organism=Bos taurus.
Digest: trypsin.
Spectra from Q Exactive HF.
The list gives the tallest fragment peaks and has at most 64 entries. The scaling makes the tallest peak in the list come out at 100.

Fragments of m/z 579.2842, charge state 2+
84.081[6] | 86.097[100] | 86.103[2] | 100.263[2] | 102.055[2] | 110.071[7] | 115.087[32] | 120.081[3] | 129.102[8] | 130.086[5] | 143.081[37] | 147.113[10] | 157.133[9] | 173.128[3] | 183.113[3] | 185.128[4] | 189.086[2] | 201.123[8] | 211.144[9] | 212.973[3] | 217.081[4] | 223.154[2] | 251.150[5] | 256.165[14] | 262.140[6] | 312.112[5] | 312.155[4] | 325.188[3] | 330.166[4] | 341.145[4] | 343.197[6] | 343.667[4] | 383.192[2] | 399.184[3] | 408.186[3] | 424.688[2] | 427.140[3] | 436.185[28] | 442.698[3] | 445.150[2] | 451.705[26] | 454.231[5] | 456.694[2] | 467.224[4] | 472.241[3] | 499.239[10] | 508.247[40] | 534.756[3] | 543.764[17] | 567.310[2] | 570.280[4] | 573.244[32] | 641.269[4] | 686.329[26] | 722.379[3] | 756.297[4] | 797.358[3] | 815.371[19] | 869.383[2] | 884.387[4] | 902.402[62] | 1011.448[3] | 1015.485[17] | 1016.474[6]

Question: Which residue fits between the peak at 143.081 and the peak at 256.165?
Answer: The difference is 113.084, which corresponds to leucine or isoleucine (L/I), residue mass 113.084.

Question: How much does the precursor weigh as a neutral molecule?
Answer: 1156.554 Da = 2 × (m/z − 1.00728).

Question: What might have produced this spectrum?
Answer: AALSELHC(+71.04)DK - 0.99

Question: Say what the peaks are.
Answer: 84.081 -> Imm-K-NH3; 86.097 -> Imm-L/I; 102.055 -> Imm-E; 110.071 -> Imm-H; 115.087 -> a2; 129.102 -> y1-H2O; 130.086 -> y1-NH3; 143.081 -> b2; 147.113 -> y1; 157.133 -> int. AL-CO; 173.128 -> int. LS-CO; 183.113 -> int. LS-H2O; 185.128 -> int. AL; 189.086 -> int. SE-CO; 201.123 -> int. LS; 217.081 -> int. SE; 223.154 -> int. LH-CO; 251.150 -> int. LH; 256.165 -> b3; 262.140 -> y2; 312.112 -> int. HC(+71.04); 312.155 -> int. LSE-H2O; 325.188 -> b4-H2O; 330.166 -> int. LSE; 343.197 -> b4; 343.667 -> y5++; 399.184 -> y6-H2O++; 408.186 -> y6++; 427.140 -> int. HC(+71.04)D; 436.185 -> y3; 442.698 -> y7-H2O++; 451.705 -> y7++; 454.231 -> b5-H2O; 467.224 -> int. SELH; 472.241 -> b5; 499.239 -> y8-H2O++; 508.247 -> y8++; 534.756 -> y9-H2O++; 543.764 -> y9++; 567.310 -> b6-H2O; 570.280 -> p-H2O++; 573.244 -> y4; 686.329 -> y5; 722.379 -> b7; 797.358 -> y6-H2O; 815.371 -> y6; 884.387 -> y7-H2O; 902.402 -> y7; 1011.448 -> b9; 1015.485 -> y8

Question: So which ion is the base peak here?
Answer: The signal at m/z 86.097 is annotated Imm-L/I: the immonium ion of leucine or isoleucine.

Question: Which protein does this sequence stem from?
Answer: Hemoglobin subunit beta (HBB, P02070), residues 85 to 94.

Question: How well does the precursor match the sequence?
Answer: m/z calculated: 579.2846. Resulting error: -0.7 ppm.